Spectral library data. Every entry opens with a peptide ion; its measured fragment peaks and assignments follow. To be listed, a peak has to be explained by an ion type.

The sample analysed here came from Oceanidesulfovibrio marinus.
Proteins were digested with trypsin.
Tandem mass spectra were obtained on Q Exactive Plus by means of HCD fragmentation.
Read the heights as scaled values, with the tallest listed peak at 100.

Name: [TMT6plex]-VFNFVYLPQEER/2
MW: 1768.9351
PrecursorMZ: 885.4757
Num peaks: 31
112.087 6 R-NH3 immonium
120.081 10 F immonium
136.076 29 Y immonium
158.092 8 y1-NH3
175.119 86 y1
226.118 15 internal-PQ
230.170 100 cleaved tag
287.134 5 y2-NH3
301.243 59 a1
304.161 58 y2
329.238 90 b1
355.161 13 internal-PQE
448.311 7 a2
476.306 30 b2
484.205 5 internal-PQEE
590.349 29 b3
641.288 24 y5-NH3
658.315 38 y5
709.423 12 a4
737.418 33 b4
771.401 12 y6
808.487 5 a5
836.487 35 b5
876.962 26 precursor-NH3++
934.461 29 y7
999.550 40 b6
1033.530 22 y8
1112.634 41 b7
1180.600 13 y9
1294.642 19 y10
1441.710 40 y11
Match confidence: very strong, 99%